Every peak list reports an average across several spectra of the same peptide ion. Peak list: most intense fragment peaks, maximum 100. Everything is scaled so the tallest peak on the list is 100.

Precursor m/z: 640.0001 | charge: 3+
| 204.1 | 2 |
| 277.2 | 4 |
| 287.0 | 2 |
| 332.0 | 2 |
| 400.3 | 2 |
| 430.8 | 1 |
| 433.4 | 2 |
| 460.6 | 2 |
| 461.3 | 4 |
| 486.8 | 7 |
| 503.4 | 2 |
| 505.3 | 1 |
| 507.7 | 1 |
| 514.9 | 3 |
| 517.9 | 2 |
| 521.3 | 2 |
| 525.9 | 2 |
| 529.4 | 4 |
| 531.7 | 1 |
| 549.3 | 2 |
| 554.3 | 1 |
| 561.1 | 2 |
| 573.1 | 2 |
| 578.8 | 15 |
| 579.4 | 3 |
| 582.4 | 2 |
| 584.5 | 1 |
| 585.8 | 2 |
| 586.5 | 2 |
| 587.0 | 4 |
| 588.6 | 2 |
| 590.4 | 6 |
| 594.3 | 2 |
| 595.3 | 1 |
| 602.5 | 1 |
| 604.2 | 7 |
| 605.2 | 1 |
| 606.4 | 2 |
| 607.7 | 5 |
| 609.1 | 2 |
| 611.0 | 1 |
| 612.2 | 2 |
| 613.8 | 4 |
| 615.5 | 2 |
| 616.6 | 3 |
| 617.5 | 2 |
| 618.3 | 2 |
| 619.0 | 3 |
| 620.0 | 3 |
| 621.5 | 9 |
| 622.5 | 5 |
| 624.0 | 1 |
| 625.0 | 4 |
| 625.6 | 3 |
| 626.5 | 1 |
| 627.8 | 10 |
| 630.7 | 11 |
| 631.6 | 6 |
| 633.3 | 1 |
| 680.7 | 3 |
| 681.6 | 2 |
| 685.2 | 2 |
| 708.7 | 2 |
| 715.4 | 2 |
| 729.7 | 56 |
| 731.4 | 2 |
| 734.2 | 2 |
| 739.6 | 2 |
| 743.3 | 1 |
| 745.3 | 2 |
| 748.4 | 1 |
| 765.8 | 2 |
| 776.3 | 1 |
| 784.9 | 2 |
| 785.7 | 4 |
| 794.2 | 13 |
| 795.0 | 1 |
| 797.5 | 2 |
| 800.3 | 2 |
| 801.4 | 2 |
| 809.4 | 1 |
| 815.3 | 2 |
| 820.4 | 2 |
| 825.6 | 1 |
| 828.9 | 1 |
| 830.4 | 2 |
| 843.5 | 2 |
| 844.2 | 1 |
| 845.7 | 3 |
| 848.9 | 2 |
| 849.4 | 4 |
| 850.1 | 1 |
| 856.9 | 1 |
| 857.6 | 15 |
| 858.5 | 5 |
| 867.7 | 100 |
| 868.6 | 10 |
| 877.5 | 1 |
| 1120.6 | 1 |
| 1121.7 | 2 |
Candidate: AIFEPFGDIEFVHLQR (confident, 99%)
Modifications: none
Formula: C91H132N22O24
From protein: RNA-binding protein rsd1 (rsd1, O13845)
Residues: 358-373
Annotation: 277.2 y4 2+ | 461.3 b4 | 521.3 y8 2+ | 578.8 y9 2+ or y14 3+ | 729.7 y12 2+ | 794.2 y13 2+ | 867.7 y14 2+

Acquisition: The origin of the sample is Schizosaccharomyces pombe. These are CID spectra. Fragments were measured at unit resolution, so match them within 0.5 m/z.